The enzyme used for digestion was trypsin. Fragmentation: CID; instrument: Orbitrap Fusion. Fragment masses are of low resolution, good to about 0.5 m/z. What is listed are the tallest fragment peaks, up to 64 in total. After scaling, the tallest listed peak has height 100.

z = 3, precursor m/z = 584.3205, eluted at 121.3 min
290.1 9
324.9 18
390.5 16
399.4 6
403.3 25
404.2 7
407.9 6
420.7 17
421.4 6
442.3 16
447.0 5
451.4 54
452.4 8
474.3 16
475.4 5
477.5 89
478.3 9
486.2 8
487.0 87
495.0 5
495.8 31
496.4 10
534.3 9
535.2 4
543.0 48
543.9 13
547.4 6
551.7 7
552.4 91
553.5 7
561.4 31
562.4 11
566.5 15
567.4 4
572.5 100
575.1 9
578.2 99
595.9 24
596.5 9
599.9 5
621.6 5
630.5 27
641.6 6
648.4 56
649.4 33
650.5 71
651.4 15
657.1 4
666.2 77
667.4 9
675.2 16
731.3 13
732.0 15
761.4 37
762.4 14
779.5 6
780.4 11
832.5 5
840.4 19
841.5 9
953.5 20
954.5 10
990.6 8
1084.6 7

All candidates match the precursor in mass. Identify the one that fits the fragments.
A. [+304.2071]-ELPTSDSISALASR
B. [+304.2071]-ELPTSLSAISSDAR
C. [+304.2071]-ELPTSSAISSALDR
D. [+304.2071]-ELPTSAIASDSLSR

[+304.2071]-ELPTSSAISSALDR, listed as C. The b and y ion matches total 2 for A, 6 for B, 10 for C and 2 for D.

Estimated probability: 99%
Annotation:
- 290.1: y(2)
- 324.9: y(6) 2+
- 403.3: y(3)
- 404.2: y(3) iso1
- 474.3: y(4)
- 475.4: y(4) iso1
- 487.0: b(7)-H2O 2+
- 495.8: b(7) 2+
- 547.4: b(2)
- 552.4: b(8) 2+
- 561.4: y(5)
- 562.4: y(5) iso1
- 595.9: b(9) 2+
- 648.4: y(6)
- 675.2: b(11) 2+
- 731.3: b(12) 2+
- 761.4: y(7)
- 762.4: y(7) iso1
- 990.6: b(7)